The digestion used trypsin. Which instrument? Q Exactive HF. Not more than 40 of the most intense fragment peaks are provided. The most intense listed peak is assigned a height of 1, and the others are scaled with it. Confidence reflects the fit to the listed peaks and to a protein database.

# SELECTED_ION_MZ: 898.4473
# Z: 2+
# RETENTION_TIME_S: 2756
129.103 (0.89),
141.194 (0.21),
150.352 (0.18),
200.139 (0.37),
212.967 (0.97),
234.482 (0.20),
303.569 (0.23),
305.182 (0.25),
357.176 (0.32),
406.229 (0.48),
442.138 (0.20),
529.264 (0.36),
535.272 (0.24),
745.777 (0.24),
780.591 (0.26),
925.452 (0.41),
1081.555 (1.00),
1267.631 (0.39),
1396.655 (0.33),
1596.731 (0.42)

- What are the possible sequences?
  AKAEEWGVQYVETSAK
Confidence: 0.99

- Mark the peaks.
  305.182 y3, 406.229 y4, 535.272 y5, 925.452 y8, 1081.555 y10, 1267.631 y11, 1396.655 y12, 1596.731 y14, 200.139 b2, 529.264 b5, 129.103 y1-18